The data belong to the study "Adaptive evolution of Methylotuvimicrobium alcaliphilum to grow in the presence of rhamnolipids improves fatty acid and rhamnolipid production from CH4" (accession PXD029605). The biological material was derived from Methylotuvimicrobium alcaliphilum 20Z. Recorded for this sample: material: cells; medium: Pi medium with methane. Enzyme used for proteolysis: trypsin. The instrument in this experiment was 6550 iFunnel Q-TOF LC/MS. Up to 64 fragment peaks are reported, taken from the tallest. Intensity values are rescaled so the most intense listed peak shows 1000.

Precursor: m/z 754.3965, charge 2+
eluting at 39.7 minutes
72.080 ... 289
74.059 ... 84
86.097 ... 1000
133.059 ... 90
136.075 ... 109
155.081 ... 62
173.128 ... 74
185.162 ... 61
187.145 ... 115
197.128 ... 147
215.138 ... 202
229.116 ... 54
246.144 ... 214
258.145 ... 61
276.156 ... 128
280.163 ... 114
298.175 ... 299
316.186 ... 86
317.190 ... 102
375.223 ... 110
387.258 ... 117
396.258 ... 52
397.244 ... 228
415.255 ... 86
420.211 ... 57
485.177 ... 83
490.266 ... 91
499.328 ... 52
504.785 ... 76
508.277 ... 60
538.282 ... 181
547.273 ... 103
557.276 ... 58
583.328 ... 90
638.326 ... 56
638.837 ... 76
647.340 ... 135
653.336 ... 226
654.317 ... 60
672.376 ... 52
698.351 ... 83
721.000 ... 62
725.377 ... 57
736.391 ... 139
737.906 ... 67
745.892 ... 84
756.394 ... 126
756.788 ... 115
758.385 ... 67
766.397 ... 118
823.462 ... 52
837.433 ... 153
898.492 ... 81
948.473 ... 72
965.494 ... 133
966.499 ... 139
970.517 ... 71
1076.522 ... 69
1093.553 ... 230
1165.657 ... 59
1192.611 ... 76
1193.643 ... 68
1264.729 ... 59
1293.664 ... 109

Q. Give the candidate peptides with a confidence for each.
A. ITTVQQAIDYVEK
Match confidence: confident

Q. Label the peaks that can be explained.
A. 86.097 -> imm L/I, 298.175 -> b3-H2O, 72.080 -> imm V, 1093.553 -> y9, 397.244 -> b4-H2O, 215.138 -> b2, 538.282 -> y4, 837.433 -> y7, 197.128 -> b2-H2O, 966.499 -> y8 isotope, 647.340 -> y11 2+, 965.494 -> y8, 276.156 -> y2, 766.397 -> y6, 387.258 -> a4, 187.145 -> a2, 375.223 -> y3, 136.075 -> imm Y, 1293.664 -> y11, 547.273 -> y9 2+, 316.186 -> b3, 415.255 -> b4, 745.892 -> parent-NH3 2+, 74.059 -> imm T, 1192.611 -> y10, 948.473 -> y8-NH3, 970.517 -> b9, 1076.522 -> y9-NH3, 258.145 -> y2-H2O, 725.377 -> b7-NH3, 638.326 -> y11-H2O 2+, 229.116 -> ID internal

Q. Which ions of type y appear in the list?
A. y2, y3, y4, y6, y7, y8, y9, y10 and y11.